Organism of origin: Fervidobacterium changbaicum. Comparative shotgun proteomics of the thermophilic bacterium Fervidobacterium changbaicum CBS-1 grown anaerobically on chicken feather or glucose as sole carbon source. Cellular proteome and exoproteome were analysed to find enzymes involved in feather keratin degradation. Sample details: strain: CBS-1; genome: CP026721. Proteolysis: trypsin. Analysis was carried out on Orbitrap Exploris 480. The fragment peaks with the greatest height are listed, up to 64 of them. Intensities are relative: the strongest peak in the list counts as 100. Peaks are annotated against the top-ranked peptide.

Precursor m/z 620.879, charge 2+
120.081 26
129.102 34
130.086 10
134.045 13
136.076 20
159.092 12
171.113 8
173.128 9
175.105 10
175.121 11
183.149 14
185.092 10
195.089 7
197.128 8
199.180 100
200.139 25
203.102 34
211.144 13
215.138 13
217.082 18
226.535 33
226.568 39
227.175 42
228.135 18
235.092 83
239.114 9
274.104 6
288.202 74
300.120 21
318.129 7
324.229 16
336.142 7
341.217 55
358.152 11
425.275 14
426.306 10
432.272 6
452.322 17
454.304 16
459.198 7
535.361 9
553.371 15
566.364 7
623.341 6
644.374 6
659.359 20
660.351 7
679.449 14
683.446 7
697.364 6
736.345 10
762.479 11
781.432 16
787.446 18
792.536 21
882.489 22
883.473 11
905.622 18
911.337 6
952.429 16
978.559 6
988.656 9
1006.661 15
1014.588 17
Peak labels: {"y1": 134.045, "y2": 235.092, "y3": 336.142, "y6": 659.359, "y7": 787.446, "y9": 1014.588, "b2": 227.175, "b3": 341.217, "b4": 454.304, "b6": 679.449, "b7": 792.536, "b8": 905.622, "b9": 1006.661, "y2-H2O": 217.082, "y3-H2O": 318.129, "b9-H2O": 988.656, "a2": 199.180, "a4": 426.306, "internal-PI-CO": 183.149, "internal-TT-H2O": 185.092, "internal-LT-H2O": 197.128, "internal-LN-CO": 200.139, "internal-TT": 203.102, "internal-PI": 211.144, "internal-LT": 215.138, "internal-LN": 228.135, "internal-PIL": 324.229, "internal-PILT": 425.275, "internal-IKPI": 452.322}
Top candidate: LLNIKPILTTD
Estimated confidence: firm, 99%
Modified residues: none
Molecular formula: C57H101N13O17
From protein: DegV family protein (CBS1_01565, A0ABX5QQB1)
Precursor neutral mass: 1239.743 Da
Cleavage: one end was not made by the enzyme